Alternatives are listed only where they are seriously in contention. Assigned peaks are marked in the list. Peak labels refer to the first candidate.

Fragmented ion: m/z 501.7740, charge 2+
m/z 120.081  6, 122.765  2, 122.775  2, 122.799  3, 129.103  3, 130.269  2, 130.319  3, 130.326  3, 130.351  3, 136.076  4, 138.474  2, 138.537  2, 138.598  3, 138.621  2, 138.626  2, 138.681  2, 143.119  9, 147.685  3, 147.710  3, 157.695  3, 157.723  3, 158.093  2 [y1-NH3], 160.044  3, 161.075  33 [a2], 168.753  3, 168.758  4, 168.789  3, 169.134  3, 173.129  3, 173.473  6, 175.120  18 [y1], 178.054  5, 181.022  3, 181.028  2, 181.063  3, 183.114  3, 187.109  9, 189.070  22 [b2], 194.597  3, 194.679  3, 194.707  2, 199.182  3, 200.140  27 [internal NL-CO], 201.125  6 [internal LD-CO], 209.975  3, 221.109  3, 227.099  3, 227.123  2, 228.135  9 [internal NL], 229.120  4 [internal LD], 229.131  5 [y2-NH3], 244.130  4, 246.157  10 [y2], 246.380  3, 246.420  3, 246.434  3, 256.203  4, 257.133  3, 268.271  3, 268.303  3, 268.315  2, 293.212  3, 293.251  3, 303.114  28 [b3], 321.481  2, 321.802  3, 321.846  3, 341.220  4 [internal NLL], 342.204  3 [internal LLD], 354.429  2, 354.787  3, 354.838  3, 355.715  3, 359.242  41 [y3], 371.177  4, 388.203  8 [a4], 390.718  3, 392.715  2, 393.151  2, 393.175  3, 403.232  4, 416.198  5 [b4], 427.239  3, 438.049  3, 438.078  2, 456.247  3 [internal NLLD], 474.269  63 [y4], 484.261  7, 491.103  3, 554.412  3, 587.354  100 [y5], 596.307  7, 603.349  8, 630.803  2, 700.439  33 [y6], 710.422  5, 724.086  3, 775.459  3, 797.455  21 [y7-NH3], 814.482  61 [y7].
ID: GMNLLDIAR
Confidence: very strong
Mods: none
Elemental formula: C42H75N13O13S
Calculated mass: 1001.5328 Da
Bonds covered: 7 of 8
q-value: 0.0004
Precursor neutral mass: 1001.533 Da
Stretches of unproven order: G1-M2

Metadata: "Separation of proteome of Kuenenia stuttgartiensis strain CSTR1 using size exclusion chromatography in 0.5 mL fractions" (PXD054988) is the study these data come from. The biological source of the sample is Candidatus Kuenenia stuttgartensis. Recorded for this sample: run type: fraction series; strain: CSTR1; material: cell extract; extract: size exclusion fraction F4 (0.5 mL); fraction: F4. Proteins were subjected to digestion with trypsin. Mass spectrometer: Orbitrap Fusion. Fragmentation method: HCD.